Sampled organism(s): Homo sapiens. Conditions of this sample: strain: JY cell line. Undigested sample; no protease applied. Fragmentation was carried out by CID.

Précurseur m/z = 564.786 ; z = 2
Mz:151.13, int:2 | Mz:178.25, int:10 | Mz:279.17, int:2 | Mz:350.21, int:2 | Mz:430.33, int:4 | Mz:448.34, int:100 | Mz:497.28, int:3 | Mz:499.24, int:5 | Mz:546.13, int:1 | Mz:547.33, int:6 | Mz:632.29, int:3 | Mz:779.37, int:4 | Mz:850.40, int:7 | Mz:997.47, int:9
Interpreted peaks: 279.17 (y2 +FL); 350.21 (y3 +A); 497.28 (y4 +F); 632.29 (b5); 779.37 (b6 +F); 850.40 (b7 +A); 997.47 (b8 +F)
ID: LLM[Oxidation]EEFAFL, probability 99%
Elemental formula: C54H81N9O15S
Backbone bonds with an ion: 4 of 8
Observed mass: 1127.557 Da